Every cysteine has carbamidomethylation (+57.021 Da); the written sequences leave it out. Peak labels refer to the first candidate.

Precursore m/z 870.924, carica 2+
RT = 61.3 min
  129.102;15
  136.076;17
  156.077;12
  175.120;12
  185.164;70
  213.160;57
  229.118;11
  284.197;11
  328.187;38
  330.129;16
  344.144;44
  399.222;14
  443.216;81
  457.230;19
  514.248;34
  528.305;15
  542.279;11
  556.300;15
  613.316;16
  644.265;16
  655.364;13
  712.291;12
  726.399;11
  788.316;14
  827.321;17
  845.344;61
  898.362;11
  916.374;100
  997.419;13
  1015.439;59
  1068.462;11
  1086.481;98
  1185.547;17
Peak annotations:
m/z 644.265: y7
m/z 788.316: y9
m/z 845.344: y10
m/z 916.374: y11
m/z 1015.439: y12
m/z 1086.481: y13
m/z 1185.547: y14
m/z 213.160: b2
m/z 328.187: b3
m/z 443.216: b4
m/z 556.300: b5
m/z 655.364: b6
m/z 726.399: b7
m/z 827.321: y10-H2O
m/z 898.362: y11-H2O
m/z 997.419: y12-H2O
m/z 1068.462: y13-H2O
m/z 185.164: a2
m/z 528.305: a5
m/z 229.118: internal-DL
m/z 284.197: internal-LVA
m/z 330.129: internal-VDD
m/z 344.144: internal-DDL
m/z 399.222: internal-DLVA
Leading candidate: LVDDLVAVAGGSHSSGADA
Conf.: 99%
Modified residues: none; Share of listed intensity explained: 85%; Backbone bonds with an ion: 10 of 18; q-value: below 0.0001

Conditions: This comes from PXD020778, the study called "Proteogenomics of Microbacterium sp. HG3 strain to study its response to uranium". Taxon: Microbacterium sp. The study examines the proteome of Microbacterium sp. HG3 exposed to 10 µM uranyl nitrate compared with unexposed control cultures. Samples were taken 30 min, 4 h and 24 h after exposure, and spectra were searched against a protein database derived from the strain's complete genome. The sample: strain: HG3. Proteins were subjected to digestion with trypsin. Measured on Q Exactive HF.